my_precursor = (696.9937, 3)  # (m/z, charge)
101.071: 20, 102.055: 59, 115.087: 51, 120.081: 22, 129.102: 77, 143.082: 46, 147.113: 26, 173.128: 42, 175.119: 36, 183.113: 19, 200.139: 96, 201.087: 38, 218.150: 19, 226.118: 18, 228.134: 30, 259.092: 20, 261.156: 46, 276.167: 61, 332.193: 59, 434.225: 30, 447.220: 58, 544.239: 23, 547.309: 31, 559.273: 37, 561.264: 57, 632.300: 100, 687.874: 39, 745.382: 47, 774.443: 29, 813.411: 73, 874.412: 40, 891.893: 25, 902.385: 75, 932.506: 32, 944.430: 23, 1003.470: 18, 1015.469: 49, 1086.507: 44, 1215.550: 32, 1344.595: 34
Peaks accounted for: 147.113 [y1 +K] | 261.156 [y2 +N] | 332.193 [y3 +A] | 447.220 [y4 +N[Deamidated]] | 561.264 [y5 +N] | 632.300 [y6 +A] | 745.382 [y7 +I] | 1003.470 [y9 +EE] | 143.082 [b2 +AA] | 902.385 [b8] | 1015.469 [b9 +L] | 1086.507 [b10 +A] | 1215.550 [b11 +E] | 1344.595 [b12 +E] | 129.102 [y1-18] | 544.239 [y5-17] | 115.087 [a2] | 201.087 [int AE] | 259.092 [int EE] | 102.055 [E immonium]
Peptide candidates:
* AAETERDELAEEIANN[Deamidated]ANK (95%)
Elemental formula: C84H137N25O37
Error: -0.7 ppm
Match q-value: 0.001
Observed mass: 2087.959 Da
Order not fixed by the main ion series: E3-E8

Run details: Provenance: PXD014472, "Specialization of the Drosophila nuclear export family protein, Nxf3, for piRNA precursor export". Taxonomy: Drosophila melanogaster. Experimental condition: strain: w1118; material: ovary; genotype: wild type (control); time: 3-5 days old; treatment: Nxf3 immunoprecipitation; extract: anti-Nxf3 immunoprecipitate, on-bead trypsin digest. The digest was prepared with trypsin. The mass spectrometer used was Q Exactive HF, with HCD as the fragmentation method.